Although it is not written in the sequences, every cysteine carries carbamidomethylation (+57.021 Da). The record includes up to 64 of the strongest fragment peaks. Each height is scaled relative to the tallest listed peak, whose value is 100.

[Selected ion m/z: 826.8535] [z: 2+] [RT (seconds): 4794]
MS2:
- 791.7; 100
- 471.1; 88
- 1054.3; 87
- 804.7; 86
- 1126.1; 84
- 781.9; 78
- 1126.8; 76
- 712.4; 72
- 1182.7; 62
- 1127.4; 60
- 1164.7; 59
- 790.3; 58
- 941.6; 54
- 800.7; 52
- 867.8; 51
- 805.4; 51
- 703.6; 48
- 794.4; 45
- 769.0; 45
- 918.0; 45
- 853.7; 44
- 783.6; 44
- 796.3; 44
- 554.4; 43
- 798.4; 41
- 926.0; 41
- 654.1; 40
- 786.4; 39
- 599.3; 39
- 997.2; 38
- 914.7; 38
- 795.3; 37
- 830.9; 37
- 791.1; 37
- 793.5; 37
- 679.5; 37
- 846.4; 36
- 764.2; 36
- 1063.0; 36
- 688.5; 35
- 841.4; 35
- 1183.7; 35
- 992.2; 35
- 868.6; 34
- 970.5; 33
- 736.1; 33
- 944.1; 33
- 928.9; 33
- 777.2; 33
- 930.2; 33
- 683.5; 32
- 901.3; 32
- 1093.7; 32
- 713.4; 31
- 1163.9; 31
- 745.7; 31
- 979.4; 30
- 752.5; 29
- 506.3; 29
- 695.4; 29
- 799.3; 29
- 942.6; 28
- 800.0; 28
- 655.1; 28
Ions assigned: 554.4 y4; 683.5 y5 +E; 941.6 y7 +EE; 1054.3 y8 +L; 1182.7 y9 +Q; 599.3 b5; 712.4 b6 +L; 841.4 b7 +E; 970.5 b8 +E; 695.4 b6-17; 713.4 b6 M+1; 942.6 y7 M+1; 1183.7 y9 M+1
Top hit: [Gln->pyro-Glu]-QMEVQLEEEYEDK
Conf.: confident, 99%
Modifications: cyclisation to pyroglutamate on the N-terminus
Formula: C70H105N15O29S
Theoretical neutral mass: 1651.6923 Da
Intensity explained: 21%
From protein: Unconventional myosin-XVIIIa (MYO18A, Q92614)
Neutral mass: 1651.692 Da

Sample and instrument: This one is from Homo sapiens. Sample conditions: strain: 38HK (HPV38 E6/E7-transformed keratinocytes); material: nuclear protein extract; extract: tandem affinity purification (IgG then calmodulin). Protein digestion was performed with trypsin. Fragmentation was carried out by CID, with LTQ Orbitrap Elite as the instrument. Fragment tolerance: 0.5 m/z.